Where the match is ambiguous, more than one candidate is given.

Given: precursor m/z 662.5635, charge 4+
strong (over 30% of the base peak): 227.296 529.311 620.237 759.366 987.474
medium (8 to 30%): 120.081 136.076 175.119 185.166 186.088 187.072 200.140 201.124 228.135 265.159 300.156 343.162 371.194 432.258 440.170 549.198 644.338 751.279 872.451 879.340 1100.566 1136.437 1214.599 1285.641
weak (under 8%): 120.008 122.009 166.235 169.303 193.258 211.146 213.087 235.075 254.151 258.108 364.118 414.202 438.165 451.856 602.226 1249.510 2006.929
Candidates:
1. M[Oxidation]SEGQAMQAGELIANLDLDDPSAVR (99%)
Formula: C108H179N31O42S2
Precursor error: -0.6 ppm
Fragment matches: {"y1": 175.119, "GQ internal": 186.088, "EG internal": 187.072, "NL-CO internal": 200.140, "DP internal": 213.087, "NL internal": 228.135, "b2": 235.075, "AGE internal": 258.108, "y5^2": 265.159, "GEL internal": 300.156, "NLD internal": 343.162, "b3": 364.118, "AGEL internal": 371.194, "ANLD internal": 414.202, "y4": 432.258, "y5": 529.311, "b5": 549.198, "b6-H2O": 602.226, "b6": 620.237, "y6": 644.338, "b7": 751.279, "y7": 759.366, "y8": 872.451, "b8": 879.340, "y9": 987.474, "y10": 1100.566, "b11": 1136.437, "y11": 1214.599, "y12": 1285.641}

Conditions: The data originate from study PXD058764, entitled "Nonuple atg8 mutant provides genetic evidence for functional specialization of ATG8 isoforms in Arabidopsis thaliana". Species of origin: Arabidopsis thaliana. The protein sample was treated with trypsin for digestion. The spectra come from Orbitrap Exploris 480, and fragmentation was by HCD.